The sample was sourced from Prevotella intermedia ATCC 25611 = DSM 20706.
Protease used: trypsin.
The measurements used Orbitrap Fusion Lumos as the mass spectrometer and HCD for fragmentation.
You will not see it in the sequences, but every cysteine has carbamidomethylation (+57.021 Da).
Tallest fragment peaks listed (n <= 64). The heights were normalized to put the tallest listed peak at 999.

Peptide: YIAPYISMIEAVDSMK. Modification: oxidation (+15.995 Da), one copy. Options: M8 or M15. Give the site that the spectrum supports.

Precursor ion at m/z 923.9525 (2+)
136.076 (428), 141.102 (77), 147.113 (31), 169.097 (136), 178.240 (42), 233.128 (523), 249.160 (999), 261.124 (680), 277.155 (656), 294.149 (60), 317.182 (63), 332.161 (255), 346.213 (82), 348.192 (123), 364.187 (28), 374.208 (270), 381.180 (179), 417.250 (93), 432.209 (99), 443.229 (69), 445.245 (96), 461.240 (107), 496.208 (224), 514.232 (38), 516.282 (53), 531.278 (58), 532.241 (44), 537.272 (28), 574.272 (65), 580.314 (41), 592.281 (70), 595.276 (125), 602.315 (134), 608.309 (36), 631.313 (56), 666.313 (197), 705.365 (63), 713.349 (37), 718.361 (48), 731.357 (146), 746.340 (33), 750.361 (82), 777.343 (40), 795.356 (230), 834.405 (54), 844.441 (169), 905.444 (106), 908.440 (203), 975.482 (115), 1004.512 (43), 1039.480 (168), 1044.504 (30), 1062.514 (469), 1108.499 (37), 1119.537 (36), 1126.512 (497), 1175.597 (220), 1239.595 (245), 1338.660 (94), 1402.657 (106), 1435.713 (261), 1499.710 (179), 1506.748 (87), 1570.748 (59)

The modified site is M15, giving YIAPYISMIEAVDSM[+15.9949]K. Checked against y4 at 496.208, y7 at 795.356 and y8 at 908.440: M15 fits, no fit for M8.

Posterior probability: 99%
Fragment assignments: 147.11 y1 | 294.15 y2 | 381.18 y3 | 496.21 y4 | 595.28 y5 | 666.31 y6 | 795.36 y7 | 908.44 y8 | 1039.48 y9 | 1126.51 y10 | 1239.60 y11 | 1402.66 y12 | 1499.71 y13 | 750.36 y13++ | 1570.75 y14 | 277.16 b2 | 348.19 b3 | 445.25 b4 | 608.31 b5 | 317.18 y3-CH4SO | 432.21 y4-CH4SO | 531.28 y5-CH4SO | 602.32 y6-CH4SO | 731.36 y7-CH4SO | 777.34 y7-H2O | 844.44 y8-CH4SO | 975.48 y9-CH4SO | 1062.51 y10-CH4SO | 1108.50 y10-H2O | 1175.60 y11-CH4SO | 1338.66 y12-CH4SO | 1435.71 y13-CH4SO | 718.36 y13-CH4SO++ | 1506.75 y14-CH4SO | 249.16 a2 | 417.25 a4 | 580.31 a5 | 141.10 internal-AP-CO | 169.10 internal-AP | 233.13 internal-PY-CO | 261.12 internal-PY | 332.16 internal-APY | 364.19 internal-YIS | 374.21 internal-PYI | 461.24 internal-PYIS | 592.28 internal-PYISM | 705.37 internal-PYISMI | 136.08 imm(Y)